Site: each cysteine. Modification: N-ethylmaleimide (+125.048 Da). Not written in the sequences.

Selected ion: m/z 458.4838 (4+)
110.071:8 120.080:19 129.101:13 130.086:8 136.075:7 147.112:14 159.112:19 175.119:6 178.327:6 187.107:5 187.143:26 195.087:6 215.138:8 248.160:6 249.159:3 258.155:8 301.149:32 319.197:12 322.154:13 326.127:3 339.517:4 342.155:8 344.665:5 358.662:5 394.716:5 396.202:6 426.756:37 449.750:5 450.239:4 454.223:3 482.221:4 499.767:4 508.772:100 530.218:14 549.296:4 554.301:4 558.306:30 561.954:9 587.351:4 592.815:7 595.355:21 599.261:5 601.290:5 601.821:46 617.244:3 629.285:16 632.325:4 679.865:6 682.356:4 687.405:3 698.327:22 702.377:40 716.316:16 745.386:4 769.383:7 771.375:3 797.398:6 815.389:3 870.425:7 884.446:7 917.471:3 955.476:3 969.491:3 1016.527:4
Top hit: FGHMGVSVVERPTDATK
Reliability: near certain
Modifications: none | Elemental formula: C79H127N23O25S | Mass error: -1.8 ppm | Bond coverage: 13 of 16 | Observed mass: 1829.906 Da | Stretches of unproven order: G2-H3, P12-D14
Labelled peaks: 110.071 = imm. H, 120.080 = imm. F, 129.101 = y1-H2O, 130.086 = y1-NH3, 147.112 = y1, 159.112 = internal VS-CO, 187.107 = internal VS, 195.087 = internal GH, 248.160 = y2, 319.197 = y3, 326.127 = internal GHM, 339.517 = y9+++, 342.155 = b3, 358.662 = b7++, 394.716 = y7++, 454.223 = prec-NH3++++, 499.767 = y9-H2O++, 508.772 = y9++, 530.218 = b5, 549.296 = y10-H2O++, 558.306 = y10++, 561.954 = y16+++, 592.815 = y11-H2O++, 601.290 = a6, 601.821 = y11++, 629.285 = b6, 632.325 = y6, 679.865 = y13++, 716.316 = b7, 745.386 = y14++, 815.389 = b8, 917.471 = y8, 1016.527 = y9

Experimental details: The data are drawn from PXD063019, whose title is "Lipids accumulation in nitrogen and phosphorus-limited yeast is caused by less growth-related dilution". The study's record names Yarrowia lipolytica and Rhodotorula toruloides. Sample conditions: strain: IFO0880; material: cells; method: label-free data-dependent acquisition, Orbitrap Fusion Lumos. The proteins underwent trypsin digestion. Peptides were fragmented with HCD.